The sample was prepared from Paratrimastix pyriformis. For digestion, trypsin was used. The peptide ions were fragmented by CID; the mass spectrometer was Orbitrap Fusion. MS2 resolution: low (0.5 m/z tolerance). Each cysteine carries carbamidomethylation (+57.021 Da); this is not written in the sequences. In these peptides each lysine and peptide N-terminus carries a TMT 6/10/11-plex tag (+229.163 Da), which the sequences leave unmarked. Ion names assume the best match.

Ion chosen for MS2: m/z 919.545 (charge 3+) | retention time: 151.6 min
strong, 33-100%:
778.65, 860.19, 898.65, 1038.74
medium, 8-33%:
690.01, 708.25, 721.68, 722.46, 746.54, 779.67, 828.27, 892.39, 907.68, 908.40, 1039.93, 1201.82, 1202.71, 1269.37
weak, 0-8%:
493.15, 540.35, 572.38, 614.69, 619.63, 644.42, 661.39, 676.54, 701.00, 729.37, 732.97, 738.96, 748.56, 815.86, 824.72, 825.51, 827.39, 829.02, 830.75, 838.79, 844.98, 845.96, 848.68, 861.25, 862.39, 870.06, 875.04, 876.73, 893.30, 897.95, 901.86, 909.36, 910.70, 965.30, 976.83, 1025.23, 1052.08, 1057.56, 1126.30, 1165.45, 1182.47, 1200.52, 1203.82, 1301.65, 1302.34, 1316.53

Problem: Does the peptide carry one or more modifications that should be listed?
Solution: Yes, the peptide bears oxidation on M7.

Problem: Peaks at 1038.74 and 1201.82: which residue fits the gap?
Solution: Peak-to-peak difference 163.08; matches tyrosine (Y), residue mass 163.06.

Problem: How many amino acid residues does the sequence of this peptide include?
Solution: It contains 22 residues.

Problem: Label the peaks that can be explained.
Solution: {"b(2)+": 644.42, "b(11)++": 778.65, "b(4)+": 838.79, "b(12)++": 860.19, "b(13)++": 908.40, "b(14)++": 965.30, "y(10)+": 1038.74, "y(10)+ iso1": 1039.93, "y(11)+": 1201.82, "y(11)+ iso1": 1202.71}

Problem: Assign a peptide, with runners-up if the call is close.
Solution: GKPPASM(+15.99)LGELYPLVAASLLVR - secure

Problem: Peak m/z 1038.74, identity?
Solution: At m/z 1038.74 the ion is y(10)+, which denotes the last 10 residues (PLVAASLLVR), charge 1+.

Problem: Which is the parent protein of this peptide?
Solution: Uncharacterized protein (PAPYR_7483, A0ABQ8UD57), residues 1415 to 1436.